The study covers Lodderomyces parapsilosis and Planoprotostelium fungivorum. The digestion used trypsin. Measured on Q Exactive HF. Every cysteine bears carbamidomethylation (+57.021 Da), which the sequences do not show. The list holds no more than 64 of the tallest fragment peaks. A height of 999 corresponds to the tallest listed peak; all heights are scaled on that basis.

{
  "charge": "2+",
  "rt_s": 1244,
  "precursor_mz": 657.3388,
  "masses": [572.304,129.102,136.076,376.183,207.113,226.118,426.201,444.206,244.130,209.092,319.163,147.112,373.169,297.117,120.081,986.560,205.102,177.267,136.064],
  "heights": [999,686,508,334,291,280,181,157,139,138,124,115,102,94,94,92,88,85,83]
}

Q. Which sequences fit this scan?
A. DKEGQAIPVGGDK
P(correct): 99%

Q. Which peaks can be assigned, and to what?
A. 572.304 is y6, 129.102 is y1-H2O, 376.183 is y4, 226.118 is b2-H2O, 426.201 is internal PVGGD, 244.130 is b2, 319.163 is y3, 147.112 is y1, 373.169 is b3

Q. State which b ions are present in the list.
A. b2 and b3.

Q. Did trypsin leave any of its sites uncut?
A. Cleavage did not occur after K2; the total is 1.

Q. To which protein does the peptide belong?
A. Calponin-homology (CH) domain-containing protein (PROFUN_04164, A0A2P6NVT1, Planoprotostelium fungivorum), residues 892 to 904.